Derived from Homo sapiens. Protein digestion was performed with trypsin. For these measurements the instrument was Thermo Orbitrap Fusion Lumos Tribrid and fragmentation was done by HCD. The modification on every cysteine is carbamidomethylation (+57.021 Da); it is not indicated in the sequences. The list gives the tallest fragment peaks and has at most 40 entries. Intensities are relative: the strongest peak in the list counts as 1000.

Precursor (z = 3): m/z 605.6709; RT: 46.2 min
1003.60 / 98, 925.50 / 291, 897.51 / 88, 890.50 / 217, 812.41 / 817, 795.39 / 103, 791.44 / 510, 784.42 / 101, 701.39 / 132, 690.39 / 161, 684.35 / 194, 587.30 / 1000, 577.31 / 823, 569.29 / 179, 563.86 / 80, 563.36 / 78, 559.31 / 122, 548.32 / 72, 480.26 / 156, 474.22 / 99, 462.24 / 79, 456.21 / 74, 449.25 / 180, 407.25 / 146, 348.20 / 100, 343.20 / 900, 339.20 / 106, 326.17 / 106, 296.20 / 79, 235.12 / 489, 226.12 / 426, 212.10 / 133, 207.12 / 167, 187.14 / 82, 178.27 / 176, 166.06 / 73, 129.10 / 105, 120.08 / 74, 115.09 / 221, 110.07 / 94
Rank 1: KTDELPQLVTLPHPNL [99%]
Modified residues: none | Matched intensity: 86% | Cleavages seen: 10 of 15 | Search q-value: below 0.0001 | Protein: Fibronectin (FN1, P02751) | Precursor neutral mass: 1813.991 Da | Stretches of unproven order: K1-E4, P14-L16
Peak assignments: imm H (110.07), int. PH-CO (207.12), int. PN (212.10), int. PQ (226.12), int. PH (235.12), y3-NH3 (326.17), int. LPQ (339.20), y3 (343.20), int. LPH (348.20), int. TLPH (449.25), b4-H2O (456.21), y4-H2O (462.24), b4 (474.22), y4 (480.26), a5 (559.31), b5-H2O (569.29), y5 (577.31), b5 (587.30), b6 (684.35), y6 (690.39), a7 (784.42), y7 (791.44), b7-NH3 (795.39), b7 (812.41), y8 (890.50), a8 (897.51), b8 (925.50), y9 (1003.60)